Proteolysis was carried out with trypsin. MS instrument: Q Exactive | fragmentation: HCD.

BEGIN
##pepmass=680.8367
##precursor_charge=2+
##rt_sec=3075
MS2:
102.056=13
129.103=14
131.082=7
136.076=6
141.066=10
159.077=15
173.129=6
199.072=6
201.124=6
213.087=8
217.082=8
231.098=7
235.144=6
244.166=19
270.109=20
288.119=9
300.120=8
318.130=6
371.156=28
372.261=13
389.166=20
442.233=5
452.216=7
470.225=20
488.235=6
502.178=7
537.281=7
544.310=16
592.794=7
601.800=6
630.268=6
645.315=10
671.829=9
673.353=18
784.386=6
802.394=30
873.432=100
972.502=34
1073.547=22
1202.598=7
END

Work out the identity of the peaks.
244.166 -> y2+ | 372.261 -> y3+ | 544.310 -> y5+ | 673.353 -> y6+ | 802.394 -> y7+ | 873.432 -> y8+ | 972.502 -> y9+ | 1073.547 -> y10+ | 537.281 -> y10++ | 1202.598 -> y11+ | 601.800 -> y11++ | 645.315 -> y12++ | 159.077 -> b2+ | 288.119 -> b3+ | 389.166 -> b4+ | 488.235 -> b5+ | 129.103 -> y1-H2O+ | 784.386 -> y7-H2O+ | 592.794 -> y11-H2O++ | 141.066 -> b2-H2O+ | 270.109 -> b3-H2O+ | 371.156 -> b4-H2O+ | 470.225 -> b5-H2O+ | 131.082 -> a2+ | 671.829 -> parent-H2O++ | 173.129 -> TV-CO internal | 199.072 -> SE-H2O internal | 201.124 -> TV internal | 213.087 -> ET-H2O internal | 217.082 -> SE internal | 231.098 -> ET internal | 300.120 -> SET-H2O internal | 318.130 -> SET internal | 102.056 -> imm(E)

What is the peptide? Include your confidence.
ASETVAEEGDKPK - 99%

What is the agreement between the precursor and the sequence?
We calculate m/z 680.8332, so the error is +5.2 ppm.